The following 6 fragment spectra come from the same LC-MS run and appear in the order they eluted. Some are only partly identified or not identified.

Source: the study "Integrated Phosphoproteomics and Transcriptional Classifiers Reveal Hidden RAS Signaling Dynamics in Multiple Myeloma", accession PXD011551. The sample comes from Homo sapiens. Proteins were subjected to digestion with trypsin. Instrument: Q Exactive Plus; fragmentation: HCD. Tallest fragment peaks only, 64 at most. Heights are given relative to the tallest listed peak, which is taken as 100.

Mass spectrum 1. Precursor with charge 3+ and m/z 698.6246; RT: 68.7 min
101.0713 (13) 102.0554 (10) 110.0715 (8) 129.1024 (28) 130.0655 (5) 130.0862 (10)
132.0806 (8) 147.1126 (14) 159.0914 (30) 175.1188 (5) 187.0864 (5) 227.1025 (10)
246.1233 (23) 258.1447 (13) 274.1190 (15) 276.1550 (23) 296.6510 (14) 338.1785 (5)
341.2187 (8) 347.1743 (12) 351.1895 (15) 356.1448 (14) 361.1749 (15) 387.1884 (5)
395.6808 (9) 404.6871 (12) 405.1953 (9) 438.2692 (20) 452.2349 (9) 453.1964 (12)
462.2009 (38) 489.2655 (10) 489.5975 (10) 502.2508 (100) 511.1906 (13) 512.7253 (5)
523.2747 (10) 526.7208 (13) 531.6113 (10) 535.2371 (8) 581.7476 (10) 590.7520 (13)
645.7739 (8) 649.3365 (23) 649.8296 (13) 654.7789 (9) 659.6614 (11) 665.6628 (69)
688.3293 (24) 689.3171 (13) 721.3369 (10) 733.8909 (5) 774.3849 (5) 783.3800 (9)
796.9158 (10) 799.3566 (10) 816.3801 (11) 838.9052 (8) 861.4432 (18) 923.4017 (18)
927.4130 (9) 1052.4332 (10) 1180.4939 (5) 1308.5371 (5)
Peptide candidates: {"RGHTAS(ph)ESDEQQWPEEK": 0.95}
What each peak is: y(4) = 502.2508, b(9)-H3PO4²⁺ = 462.2009, imm W = 159.0914, y(1)-H2O = 129.1024, y(5) = 688.3293, y(2) = 276.1550, b(9)-H3PO4 = 923.4017, b(3) = 351.1895, b(7)-H3PO4²⁺ = 361.1749, b(6)-H3PO4²⁺ = 296.6510, internal PEE = 356.1448, y(1) = 147.1126, b(9)²⁺ = 511.1906, b(10)-H3PO4²⁺ = 526.7208, b(11)-H3PO4²⁺ = 590.7520, y(2)-H2O = 258.1447, imm Q = 101.0713, b(8)-H3PO4²⁺ = 404.6871, y(6) = 816.3801, b(5) = 523.2747, imm E = 102.0554, y(1)-NH3 = 130.0862, internal PE = 227.1025, b(10)-H3PO4 = 1052.4332, b(7)-H3PO4 = 721.3369, y(6)-NH3 = 799.3566, y(3) = 405.1953, b(12)-H3PO4²⁺ = 654.7789, b(4) = 452.2349, y(7)-NH3 = 927.4130, imm H = 110.0715, y(3)-H2O = 387.1884, b(11)-H3PO4 = 1180.4939

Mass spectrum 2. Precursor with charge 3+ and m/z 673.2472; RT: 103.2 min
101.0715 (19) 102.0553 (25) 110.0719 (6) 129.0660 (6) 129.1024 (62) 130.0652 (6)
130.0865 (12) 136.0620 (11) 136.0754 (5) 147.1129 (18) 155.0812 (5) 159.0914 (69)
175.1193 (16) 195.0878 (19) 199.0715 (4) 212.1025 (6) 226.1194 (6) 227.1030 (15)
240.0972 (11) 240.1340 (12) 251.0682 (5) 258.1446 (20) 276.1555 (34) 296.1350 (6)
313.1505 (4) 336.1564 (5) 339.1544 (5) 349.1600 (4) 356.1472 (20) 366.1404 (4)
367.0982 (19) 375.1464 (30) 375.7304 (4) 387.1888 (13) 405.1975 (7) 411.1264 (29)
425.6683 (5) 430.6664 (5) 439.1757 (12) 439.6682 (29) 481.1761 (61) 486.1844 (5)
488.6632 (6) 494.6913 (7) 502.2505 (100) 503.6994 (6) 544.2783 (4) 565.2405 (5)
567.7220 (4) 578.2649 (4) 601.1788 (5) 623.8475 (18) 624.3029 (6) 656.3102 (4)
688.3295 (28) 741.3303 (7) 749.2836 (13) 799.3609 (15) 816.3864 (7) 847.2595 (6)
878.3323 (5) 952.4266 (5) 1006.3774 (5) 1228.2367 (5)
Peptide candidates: {"GHTAS(ph)ES(ph)DEQQWPEEK": 0.90, "GHT(ph)ASES(ph)DEQQWPEEK": 0.05}
What each peak is for the leading candidate: y(4) = 502.2505, imm W = 159.0914, y(1)-H2O = 129.1024, y(2) = 276.1555, y(5) = 688.3295, imm E = 102.0553, y(2)-H2O = 258.1446, internal PEE = 356.1472, b(2) = 195.0878, imm Q = 101.0715, y(1) = 147.1129, y(6)-NH3 = 799.3609, internal PE = 227.1030, y(3)-H2O = 387.1888, y(1)-NH3 = 130.0865, y(6) = 816.3864, y(3) = 405.1975, b(8)-H3PO4 = 847.2595, b(3) = 296.1350, imm H = 110.0719, y(5)-NH3²⁺ = 336.1564, b(6)-H3PO4 = 565.2405, b(4)-H2O = 349.1600

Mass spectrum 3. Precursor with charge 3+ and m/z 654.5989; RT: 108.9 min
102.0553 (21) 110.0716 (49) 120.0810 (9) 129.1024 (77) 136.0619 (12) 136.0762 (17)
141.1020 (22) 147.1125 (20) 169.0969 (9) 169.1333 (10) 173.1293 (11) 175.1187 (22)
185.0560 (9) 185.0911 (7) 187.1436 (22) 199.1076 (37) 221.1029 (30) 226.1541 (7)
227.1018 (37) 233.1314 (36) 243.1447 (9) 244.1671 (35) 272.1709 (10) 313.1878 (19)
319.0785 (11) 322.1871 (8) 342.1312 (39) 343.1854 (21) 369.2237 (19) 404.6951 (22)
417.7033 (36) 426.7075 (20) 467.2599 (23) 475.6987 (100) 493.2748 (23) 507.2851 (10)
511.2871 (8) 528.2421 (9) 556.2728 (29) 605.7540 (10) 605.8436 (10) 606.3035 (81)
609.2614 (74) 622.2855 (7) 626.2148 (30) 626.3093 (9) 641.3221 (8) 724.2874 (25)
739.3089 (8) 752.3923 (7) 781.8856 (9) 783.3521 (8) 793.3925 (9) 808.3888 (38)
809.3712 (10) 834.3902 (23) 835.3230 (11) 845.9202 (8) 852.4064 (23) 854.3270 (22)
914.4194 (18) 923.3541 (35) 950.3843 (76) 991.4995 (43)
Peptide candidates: {"KNS(ph)TDLDSAPEDPTS(ph)PK": 0.65, "KNST(ph)DLDSAPEDPTS(ph)PK": 0.30}
What each peak is for the leading candidate: y(8)²⁺ = 475.6987, y(1)-H2O = 129.1024, y(8) = 950.3843, y(5) = 609.2614, internal PED = 342.1312, y(2) = 244.1671, b(8)-H2O = 923.3541, b(5) = 626.2148, y(6) = 724.2874, y(8)-H3PO4 = 852.4064, b(7) = 854.3270, imm E = 102.0553, y(8)-H3PO4²⁺ = 426.7075, y(1) = 147.1125, y(3)-H3PO4 = 313.1878, b(9)-H3PO4 = 914.4194, y(7)-H2O = 835.3230, b(5)-H3PO4 = 528.2421, b(2) = 243.1447, y(6)-H3PO4 = 626.3093, b(6) = 739.3089, y(5)-H3PO4 = 511.2871, b(6)-H3PO4 = 641.3221, y(2)-H2O = 226.1541

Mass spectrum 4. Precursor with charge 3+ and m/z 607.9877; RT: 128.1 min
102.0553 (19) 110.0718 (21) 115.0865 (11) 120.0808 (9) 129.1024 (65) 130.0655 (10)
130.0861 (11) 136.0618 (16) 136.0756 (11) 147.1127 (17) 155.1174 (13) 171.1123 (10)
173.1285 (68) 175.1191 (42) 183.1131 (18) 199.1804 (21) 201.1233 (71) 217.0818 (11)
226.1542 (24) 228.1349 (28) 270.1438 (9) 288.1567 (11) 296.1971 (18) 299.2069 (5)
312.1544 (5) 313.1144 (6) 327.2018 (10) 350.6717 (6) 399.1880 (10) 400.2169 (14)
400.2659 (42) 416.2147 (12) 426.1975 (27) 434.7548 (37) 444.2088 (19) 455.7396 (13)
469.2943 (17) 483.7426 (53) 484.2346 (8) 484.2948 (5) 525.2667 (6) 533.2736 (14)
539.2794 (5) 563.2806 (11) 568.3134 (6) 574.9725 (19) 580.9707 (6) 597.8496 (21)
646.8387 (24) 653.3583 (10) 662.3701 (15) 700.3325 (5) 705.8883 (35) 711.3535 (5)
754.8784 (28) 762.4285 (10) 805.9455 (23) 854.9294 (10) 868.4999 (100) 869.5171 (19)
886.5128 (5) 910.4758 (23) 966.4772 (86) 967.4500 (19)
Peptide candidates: {"LSLSEGGLVPSSKS(ph)PKR": 0.95}
What each peak is: y(8)-H3PO4 = 868.4999, y(8) = 966.4772, b(2) = 201.1233, a(2) = 173.1285, y(8)²⁺ = 483.7426, y(3) = 400.2659, y(1) = 175.1191, y(8)-H3PO4²⁺ = 434.7548, y(14)-H3PO4²⁺ = 705.8883, y(14)²⁺ = 754.8784, internal GGL = 228.1349, internal PK = 226.1542, y(12)²⁺ = 646.8387, y(16)-H3PO4²⁺ = 805.9455, y(12)-H3PO4²⁺ = 597.8496, imm E = 102.0553, b(2)-H2O = 183.1131, b(3)-H2O = 296.1971, y(13)-H3PO4²⁺ = 662.3701, internal PSSK = 400.2169, y(9)²⁺ = 533.2736, internal SE = 217.0818, internal SLS = 288.1567, internal GGLV = 327.2018, internal GL = 171.1123, y(15)-H3PO4²⁺ = 762.4285, y(16)²⁺ = 854.9294, internal SLS-H2O = 270.1438, y(13)²⁺ = 711.3535

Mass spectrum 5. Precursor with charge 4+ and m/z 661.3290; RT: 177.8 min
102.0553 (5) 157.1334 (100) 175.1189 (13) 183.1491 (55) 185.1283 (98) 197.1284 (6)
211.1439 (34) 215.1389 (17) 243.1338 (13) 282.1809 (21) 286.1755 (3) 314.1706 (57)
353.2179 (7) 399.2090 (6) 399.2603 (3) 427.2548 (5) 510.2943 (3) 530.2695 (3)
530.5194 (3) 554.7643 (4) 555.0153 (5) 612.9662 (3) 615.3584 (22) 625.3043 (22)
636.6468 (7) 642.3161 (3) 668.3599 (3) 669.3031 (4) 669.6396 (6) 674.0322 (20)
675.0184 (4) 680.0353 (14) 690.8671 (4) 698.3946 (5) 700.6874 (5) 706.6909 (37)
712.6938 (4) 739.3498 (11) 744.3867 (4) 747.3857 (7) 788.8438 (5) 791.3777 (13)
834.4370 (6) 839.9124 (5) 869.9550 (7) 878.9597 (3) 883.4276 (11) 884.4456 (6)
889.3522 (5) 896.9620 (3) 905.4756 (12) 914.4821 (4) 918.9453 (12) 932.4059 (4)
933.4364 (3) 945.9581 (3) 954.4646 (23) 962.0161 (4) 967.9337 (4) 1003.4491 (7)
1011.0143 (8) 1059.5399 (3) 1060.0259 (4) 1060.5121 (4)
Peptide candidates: {"ALELPLAASSIPRPRT(ph)PS(ph)PESHR": 0.90, "ALELPLAASS(ph)IPRPRTPS(ph)PESHR": 0.05}
What each peak is for the leading candidate: a(2) = 157.1334, b(2) = 185.1283, b(3) = 314.1706, internal LP-CO = 183.1491, internal LP = 211.1439, y(17)-H3PO4²⁺ = 954.4646, y(5) = 625.3043, internal PLA = 282.1809, internal LE-CO = 215.1389, internal LE = 243.1338, y(1) = 175.1189, y(7)-H3PO4 = 791.3777, y(16)-H3PO4²⁺ = 918.9453, y(15)-H3PO4²⁺ = 883.4276, y(19)³⁺ = 739.3498, y(18)-H3PO4²⁺ = 1011.0143, internal PLAA = 353.2179, y(17)²⁺ = 1003.4491, y(3) = 399.2090, y(17)³⁺ M+1 = 669.6396, y(12)²⁺ = 788.8438, y(7) = 889.3522, b(4) = 427.2548, y(14)-H3PO4²⁺ = 839.9124, imm E = 102.0553, y(17)³⁺ = 669.3031, y(16)²⁺ = 967.9337, y(19)-H3PO4²⁺ = 1059.5399, a(4) = 399.2603, a(3) = 286.1755

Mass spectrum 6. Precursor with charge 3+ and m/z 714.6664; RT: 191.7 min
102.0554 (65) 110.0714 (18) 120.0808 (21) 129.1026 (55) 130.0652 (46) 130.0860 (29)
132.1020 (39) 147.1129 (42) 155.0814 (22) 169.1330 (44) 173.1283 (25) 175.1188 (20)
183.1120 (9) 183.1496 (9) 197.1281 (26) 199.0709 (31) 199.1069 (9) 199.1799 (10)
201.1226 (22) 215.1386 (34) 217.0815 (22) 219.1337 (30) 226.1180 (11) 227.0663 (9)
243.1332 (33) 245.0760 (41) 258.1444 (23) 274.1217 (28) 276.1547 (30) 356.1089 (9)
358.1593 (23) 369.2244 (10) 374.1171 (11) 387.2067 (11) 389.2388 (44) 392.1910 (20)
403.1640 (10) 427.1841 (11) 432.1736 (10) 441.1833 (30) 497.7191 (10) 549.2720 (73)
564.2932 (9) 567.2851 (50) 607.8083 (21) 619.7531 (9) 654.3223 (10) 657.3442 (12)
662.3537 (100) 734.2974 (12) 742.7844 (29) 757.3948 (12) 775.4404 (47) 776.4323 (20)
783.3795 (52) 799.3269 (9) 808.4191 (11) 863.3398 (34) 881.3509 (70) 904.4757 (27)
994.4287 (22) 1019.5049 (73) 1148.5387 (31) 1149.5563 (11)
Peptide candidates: {"LNRS(ph)NSELEDEILC(cam)LEK": 0.95}
What each peak is: y(5) = 662.3537, y(8) = 1019.5049, y(4) = 549.2720, b(7) = 881.3509, imm E = 102.0554, y(1)-H2O = 129.1026, b(7)-H3PO4 = 783.3795, y(6) = 775.4404, y(3) = 389.2388, y(1) = 147.1129, internal ED = 245.0760, b(7)-H2O = 863.3398, internal EL-CO = 215.1386, internal EL = 243.1332, internal SE-H2O = 199.0709, y(9) = 1148.5387, y(2) = 276.1547, b(7)²⁺ = 441.1833, y(1)-NH3 = 130.0860, internal LC(cam) = 274.1217, y(7) = 904.4757, y(2)-H2O = 258.1444, internal LED = 358.1593, internal SE = 217.0815, b(8) = 994.4287, b(7)-H3PO4²⁺ = 392.1910, b(6)-H2O = 734.2974, internal ILC(cam) = 387.2067, internal EDE = 374.1171, b(7)-H2O²⁺ = 432.1736, b(6)-H3PO4 = 654.3223, internal C(cam)LE = 403.1640, b(8)²⁺ = 497.7191, internal EDE-H2O = 356.1089, internal ED-H2O = 227.0663, b(10)²⁺ = 619.7531